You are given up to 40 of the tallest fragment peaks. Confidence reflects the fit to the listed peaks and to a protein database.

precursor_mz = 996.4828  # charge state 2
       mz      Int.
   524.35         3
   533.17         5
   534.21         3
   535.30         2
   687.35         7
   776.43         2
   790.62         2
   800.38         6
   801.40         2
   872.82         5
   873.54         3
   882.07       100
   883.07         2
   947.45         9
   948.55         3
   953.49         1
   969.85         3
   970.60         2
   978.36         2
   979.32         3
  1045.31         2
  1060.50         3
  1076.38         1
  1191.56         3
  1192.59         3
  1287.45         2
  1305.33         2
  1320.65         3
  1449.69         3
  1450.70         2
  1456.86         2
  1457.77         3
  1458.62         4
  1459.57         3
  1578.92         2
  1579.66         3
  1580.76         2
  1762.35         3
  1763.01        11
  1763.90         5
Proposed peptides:
#1 TQPTDEEMLFIYSHFK(+6.02) (0.99)
Error: +3.4 ppm
Intensity explained: 69%
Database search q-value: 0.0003
From protein: Acyl-CoA-binding protein (Dbi, P31786)
Protein positions: 18-33
Protein's organism: Mus musculus
Fragment assignments: y(14)++ 882.07 | y(14) 1763.01 | y(7) 947.45 | y(5) 687.35 | y(6) 800.38 | y(14) M+1 1763.90 | y(9) 1191.56 | y(4) 524.35 | y(8) 1060.50 | y(11) 1449.69 | y(10) 1320.65 | y(7) M+1 948.55

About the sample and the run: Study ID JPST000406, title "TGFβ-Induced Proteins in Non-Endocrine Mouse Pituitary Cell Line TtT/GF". Species sampled: Mus musculus. Protease for the digest: trypsin. Spectra from LTQ Orbitrap. Low-resolution MS/MS; allow 0.5 m/z on fragment masses.